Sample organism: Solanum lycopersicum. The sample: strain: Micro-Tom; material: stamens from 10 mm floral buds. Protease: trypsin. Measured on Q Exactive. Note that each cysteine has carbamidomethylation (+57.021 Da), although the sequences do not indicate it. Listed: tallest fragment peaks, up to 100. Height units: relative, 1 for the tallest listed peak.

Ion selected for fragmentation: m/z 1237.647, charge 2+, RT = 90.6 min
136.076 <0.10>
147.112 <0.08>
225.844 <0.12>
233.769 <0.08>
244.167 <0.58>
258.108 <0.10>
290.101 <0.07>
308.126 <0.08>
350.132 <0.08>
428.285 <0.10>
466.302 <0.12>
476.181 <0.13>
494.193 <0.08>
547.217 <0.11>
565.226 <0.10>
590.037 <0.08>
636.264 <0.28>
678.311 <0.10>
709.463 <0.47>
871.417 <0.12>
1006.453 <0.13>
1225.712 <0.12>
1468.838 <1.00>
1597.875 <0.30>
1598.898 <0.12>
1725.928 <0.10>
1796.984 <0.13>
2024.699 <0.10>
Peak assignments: immonium Y 136.08, y1+ 147.11, y2+ 244.17, int. QE 258.11, int. SGY 308.13, int. YAD 350.13, y4+ 428.29, int. PALAI 466.30, b7+ 678.31, y7+ 709.46, b10+ 1006.45, y12-NH3+ 1225.71, y14+ 1468.84, y15+ 1597.88, y16+ 1725.93, y17+ 1796.98
Peptide: ISGYADAAQEPELFTTAPALAIPK
Est. probability: 90%
Other contenders: n/a
Modifications: none; Intensity explained: 72%; Bonds covered: 8 of 23; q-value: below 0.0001; Organism: Solanum lycopersicum; Neutral mass: 2473.279 Da